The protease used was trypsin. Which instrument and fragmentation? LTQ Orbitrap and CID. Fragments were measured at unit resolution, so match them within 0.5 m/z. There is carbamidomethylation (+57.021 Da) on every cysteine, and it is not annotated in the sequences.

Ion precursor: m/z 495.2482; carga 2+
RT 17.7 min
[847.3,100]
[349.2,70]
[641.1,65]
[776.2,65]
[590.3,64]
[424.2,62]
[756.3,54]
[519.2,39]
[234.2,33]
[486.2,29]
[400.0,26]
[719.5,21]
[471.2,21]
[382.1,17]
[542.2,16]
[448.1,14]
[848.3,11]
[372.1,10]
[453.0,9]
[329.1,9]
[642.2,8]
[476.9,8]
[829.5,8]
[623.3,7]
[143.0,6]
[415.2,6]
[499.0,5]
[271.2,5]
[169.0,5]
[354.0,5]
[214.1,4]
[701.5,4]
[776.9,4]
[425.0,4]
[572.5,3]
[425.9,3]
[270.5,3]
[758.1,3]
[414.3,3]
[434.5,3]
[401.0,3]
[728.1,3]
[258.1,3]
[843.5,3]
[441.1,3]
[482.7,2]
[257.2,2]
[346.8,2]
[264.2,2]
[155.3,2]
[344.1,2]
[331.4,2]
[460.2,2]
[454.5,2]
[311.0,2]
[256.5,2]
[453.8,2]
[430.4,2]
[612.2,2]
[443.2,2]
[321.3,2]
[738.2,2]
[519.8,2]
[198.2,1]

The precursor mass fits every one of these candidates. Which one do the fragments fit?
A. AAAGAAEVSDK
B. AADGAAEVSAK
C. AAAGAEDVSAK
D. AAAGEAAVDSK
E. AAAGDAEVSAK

Answer: D, AAAGEAAVDSK.

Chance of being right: 0.99
Assigned peaks: 143.0 = b2, 214.1 = b3, 234.2 = y2, 271.2 = b4, 349.2 = y3, 372.1 = a5, 382.1 = b5-H2O, 400.0 = b5, 401.0 = b5 isotope, 424.2 = y9^2, 448.1 = y4, 453.0 = b6-H2O, 471.2 = b6, 486.2 = p-H2O^2, 519.2 = y5, 542.2 = b7, 590.3 = y6, 623.3 = b8-H2O, 641.1 = b8, 642.2 = b8 isotope, 719.5 = y7, 756.3 = b9, 776.2 = y8, 829.5 = y9-H2O, 843.5 = b10, 847.3 = y9, 848.3 = y9 isotope